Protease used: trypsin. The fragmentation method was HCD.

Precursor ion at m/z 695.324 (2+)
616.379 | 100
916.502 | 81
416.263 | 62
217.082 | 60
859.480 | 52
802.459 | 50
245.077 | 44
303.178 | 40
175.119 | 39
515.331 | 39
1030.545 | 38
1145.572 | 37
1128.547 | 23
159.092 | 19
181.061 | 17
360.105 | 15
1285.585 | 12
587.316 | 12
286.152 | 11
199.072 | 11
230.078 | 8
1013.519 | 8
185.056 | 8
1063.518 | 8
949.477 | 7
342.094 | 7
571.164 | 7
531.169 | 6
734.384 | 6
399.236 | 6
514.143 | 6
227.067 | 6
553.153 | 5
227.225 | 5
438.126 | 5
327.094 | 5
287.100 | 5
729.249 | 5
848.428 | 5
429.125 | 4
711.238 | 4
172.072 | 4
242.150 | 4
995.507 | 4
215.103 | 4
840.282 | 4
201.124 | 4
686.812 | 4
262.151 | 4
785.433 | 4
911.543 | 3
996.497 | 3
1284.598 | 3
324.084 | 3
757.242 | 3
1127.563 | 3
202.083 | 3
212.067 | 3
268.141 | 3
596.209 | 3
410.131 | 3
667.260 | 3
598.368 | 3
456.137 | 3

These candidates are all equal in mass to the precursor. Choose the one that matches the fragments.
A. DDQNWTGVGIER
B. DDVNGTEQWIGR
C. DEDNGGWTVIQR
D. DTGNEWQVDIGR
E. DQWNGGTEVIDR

Candidate C: DEDNGGWTVIQR.

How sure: confident
Peak annotations:
159.092  immonium W
172.072  int(NG)
175.119  y1
201.124  int(TV)
202.083  int(DN-CO)
217.082  a2
227.067  b2-H2O
230.078  int(DN)
242.150  int(IQ)
245.077  b2
286.152  y2-NH3
287.100  int(DNG)
303.178  y2
342.094  b3-H2O
360.105  b3
399.236  y3-NH3
416.263  y3
456.137  b4-H2O
514.143  b5-NH3
515.331  y4
531.169  b5
571.164  b6-NH3
598.368  y5-H2O
616.379  y5
686.812  precursor-NH3++
757.242  b7-NH3
785.433  y6-NH3
802.459  y6
859.480  y7
916.502  y8
1013.519  y9-NH3
1030.545  y9
1127.563  y10-H2O
1128.547  y10-NH3
1145.572  y10